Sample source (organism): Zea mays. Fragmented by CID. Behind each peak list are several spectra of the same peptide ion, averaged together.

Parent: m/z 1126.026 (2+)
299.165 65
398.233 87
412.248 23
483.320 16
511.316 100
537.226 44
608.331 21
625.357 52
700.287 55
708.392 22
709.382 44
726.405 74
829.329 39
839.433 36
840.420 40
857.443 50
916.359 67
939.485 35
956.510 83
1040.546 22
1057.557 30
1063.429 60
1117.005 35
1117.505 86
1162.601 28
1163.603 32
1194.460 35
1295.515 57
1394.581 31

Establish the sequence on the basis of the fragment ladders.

Precursor m/z = 1126.026, charge = 2+, neutral mass = 2250.037 Da.

y series, reading in from the C-terminus, initial value water plus a proton (19.018):
y ion 537.226: +518.208 = an unresolved gap
y ion 700.287: +163.061 = Y
y ion 829.329: +129.042 = E
y ion 916.359: +87.030 = S
y ion 1063.429: +147.070 = F
y ion 1194.460: +131.031 = M
y ion 1295.515: +101.055 = T
y ion 1394.581: +99.066 = V
Subtract the last y ion from the whole peptide (MH+): 856.46 = an unresolved gap

From the N-terminus, the b series, with one proton (1.007) as its origin:
b ion 299.165: +298.158 = an unresolved gap
b ion 398.233: +99.068 = V
b ion 511.316: +113.083 = L/I
b ion 625.357: +114.041 = N
b ion 726.405: +101.048 = T
b ion 857.443: +131.038 = M
b ion 956.510: +99.067 = V
b ion 1057.557: +101.047 = T

So far the sequence reads [298.158 Da]VLNTMVTMFSEY[518.208 Da], with masses in place of the unread parts. Each L may be isoleucine.

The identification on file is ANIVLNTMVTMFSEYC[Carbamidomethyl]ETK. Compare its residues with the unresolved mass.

Gap 298.158 -> ANI (298.164)
Gap 518.208 -> C[Carbamidomethyl]ETK (518.216)
Calculated mass 2250.037 Da; observed 2250.037 Da.

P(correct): 0.99
Annotation: b(5) (511.316); b(4) (398.233); parent-NH3(2+) (1117.505); b(9) (956.510); b(7) (726.405); y(7) (916.359); b(3) (299.165); y(8) (1063.429); y(10) (1295.515); y(5) (700.287); b(6) (625.357); b(8) (857.443); y(4) (537.226); b(7)-NH3 (709.382); b(8)-NH3 (840.420); y(6) (829.329); b(8)-H2O (839.433); parent-H2O(2+) (1117.005); b(9)-NH3 (939.485); y(9) (1194.460); y(11) (1394.581); b(10) (1057.557); b(7)-H2O (708.392); b(6)-NH3 (608.331); a(5) (483.320)